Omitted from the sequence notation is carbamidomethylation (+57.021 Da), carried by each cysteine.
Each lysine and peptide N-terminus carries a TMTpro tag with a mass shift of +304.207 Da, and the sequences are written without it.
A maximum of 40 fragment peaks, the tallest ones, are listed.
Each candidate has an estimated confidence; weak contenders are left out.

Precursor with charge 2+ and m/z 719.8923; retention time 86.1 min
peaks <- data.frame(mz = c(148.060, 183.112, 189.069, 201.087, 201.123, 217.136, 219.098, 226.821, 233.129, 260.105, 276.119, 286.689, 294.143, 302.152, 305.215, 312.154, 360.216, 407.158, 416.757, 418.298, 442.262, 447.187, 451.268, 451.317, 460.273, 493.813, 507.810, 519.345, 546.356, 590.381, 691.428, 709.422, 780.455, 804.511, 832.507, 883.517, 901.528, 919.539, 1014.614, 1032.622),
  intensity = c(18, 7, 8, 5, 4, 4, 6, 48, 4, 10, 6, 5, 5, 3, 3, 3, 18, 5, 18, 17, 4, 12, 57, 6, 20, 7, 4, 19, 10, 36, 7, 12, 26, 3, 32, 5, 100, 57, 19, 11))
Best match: LTAELSLMGAE
Confidence: 99%
Calculated mass: 1437.7710 Da; Intensity explained: 57%; Bonds covered: 9 of 10; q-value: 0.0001; Observed mass: 1437.770 Da
Fragment matches: y1 (148.060), y2 (219.098), y3 (276.119), y4 (407.158), b1 (418.298), b2 (519.345), b3 (590.381), b5 (832.507), b6 (919.539), b7 (1032.622), y2-H2O (201.087), b6-H2O (901.528), b7-H2O (1014.614), a5 (804.511), int LS-H2O (183.112), int MG (189.069), int LS (201.123), int MGA (260.105), int LMG (302.152), intact tag (305.215)

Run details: The digest was prepared with trypsin. The experiment used Orbitrap Fusion Lumos as its mass spectrometer.